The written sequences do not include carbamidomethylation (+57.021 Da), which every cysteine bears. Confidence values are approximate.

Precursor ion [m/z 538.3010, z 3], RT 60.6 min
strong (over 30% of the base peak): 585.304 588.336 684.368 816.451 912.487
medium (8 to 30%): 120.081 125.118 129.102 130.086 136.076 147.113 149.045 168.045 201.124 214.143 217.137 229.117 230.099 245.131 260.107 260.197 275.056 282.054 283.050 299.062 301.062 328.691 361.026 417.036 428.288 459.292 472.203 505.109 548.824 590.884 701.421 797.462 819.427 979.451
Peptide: ALRDEVIDLEAAGIK - 0.99
Modifications: none | Formula: C70H121N19O24 | Calculated mass: 1611.8832 Da | Matched intensity: 53% | Cleavages seen: 8 of 14 | Protein: 5-methyltetrahydropteroyltriglutamate--homocysteine S-methyltransferase (AO090023000837, Q2UGH7) | Species: Aspergillus oryzae
Peak labels:
b6: 684.368
y8: 816.451
b5: 585.304
b8: 912.487
y6: 588.336
y5: 459.292
y1-17: 130.086
y1-18: 129.102
int. EV: 229.117
y7: 701.421
y1: 147.113
int. EV-28: 201.124
b7: 797.462
y2: 260.197

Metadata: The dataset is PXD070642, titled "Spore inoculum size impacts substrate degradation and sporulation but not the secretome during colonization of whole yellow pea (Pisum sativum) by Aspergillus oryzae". Organisms in this study: Lathyrus oleraceus and Aspergillus oryzae RIB40. Experimental condition: material: aqueous extract of colonized pea; time: 7 days; medium: whole yellow pea (solid-state fermentation). The protease here was trypsin. Run on Orbitrap Exploris 480.